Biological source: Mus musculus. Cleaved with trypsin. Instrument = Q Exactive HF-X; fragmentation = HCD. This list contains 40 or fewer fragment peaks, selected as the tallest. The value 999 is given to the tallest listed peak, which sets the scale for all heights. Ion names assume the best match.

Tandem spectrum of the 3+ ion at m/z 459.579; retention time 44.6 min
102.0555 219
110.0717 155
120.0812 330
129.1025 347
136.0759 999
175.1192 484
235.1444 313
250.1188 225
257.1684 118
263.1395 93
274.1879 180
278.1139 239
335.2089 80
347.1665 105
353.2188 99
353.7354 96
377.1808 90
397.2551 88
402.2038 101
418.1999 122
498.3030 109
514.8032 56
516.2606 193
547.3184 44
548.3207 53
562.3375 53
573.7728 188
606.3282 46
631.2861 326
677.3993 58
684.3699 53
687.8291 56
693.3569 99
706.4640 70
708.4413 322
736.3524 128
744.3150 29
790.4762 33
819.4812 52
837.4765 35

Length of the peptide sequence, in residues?
Its length is 11 residues.

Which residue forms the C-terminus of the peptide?
The residue is lysine (K).

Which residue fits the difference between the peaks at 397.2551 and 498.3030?
The spacing comes out at 101.0479. That corresponds to threonine (T), residue mass 101.0477.

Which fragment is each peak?
397.2551 = y3 | 498.3030 = y4 | 708.4413 = y6 | 837.4765 = y7 | 263.1395 = b2 | 377.1808 = b3 | 129.1025 = y1-H2O | 819.4812 = y7-H2O | 235.1444 = a2 | 562.3375 = int. PLTHL | 102.0555 = imm(E) | 110.0717 = imm(H) | 136.0759 = imm(Y)

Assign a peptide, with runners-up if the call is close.
- VYNYEPLTHLK 0.99

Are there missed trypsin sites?
There are none.

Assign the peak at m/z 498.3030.
The peak at m/z 498.3030 belongs to y4, i.e. the last 4 residues (THLK), charge 1+.